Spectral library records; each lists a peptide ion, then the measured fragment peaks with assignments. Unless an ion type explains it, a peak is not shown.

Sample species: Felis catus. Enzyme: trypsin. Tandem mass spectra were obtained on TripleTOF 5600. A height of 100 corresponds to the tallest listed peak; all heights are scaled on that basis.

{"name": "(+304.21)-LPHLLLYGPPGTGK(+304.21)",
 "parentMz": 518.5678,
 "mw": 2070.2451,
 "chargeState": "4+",
 "peak_list": [[110.07, 48, "imm H"], [136.08, 46, "imm Y"], [305.21, 22, "tag ion"], [418.30, 82, "b1"], [451.32, 100, "y1"], [508.33, 18, "y2"], [515.35, 24, "b2"], [624.41, 21, "a3"], [652.41, 50, "b3"], [765.50, 49, "b4"], [878.58, 38, "b5"]]}
Conf.: near certain

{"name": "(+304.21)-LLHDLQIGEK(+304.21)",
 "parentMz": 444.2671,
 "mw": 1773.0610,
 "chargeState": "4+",
 "peak_list": [[102.06, 7, "imm E"], [110.07, 45, "imm H"], [253.09, 22, "HD internal"], [305.21, 26, "tag ion"], [366.17, 12, "LHD internal"], [390.29, 12, "a1"], [418.29, 77, "b1"], [448.78, 12, "b5++"], [451.31, 59, "y1"], [494.23, 7, "HDLQ internal"], [503.39, 11, "a2"], [531.38, 65, "b2"], [580.37, 10, "y2"], [637.39, 9, "y3"], [668.44, 10, "b3"], [783.47, 100, "b4"], [1024.60, 18, "b6"]]}
Conf.: very likely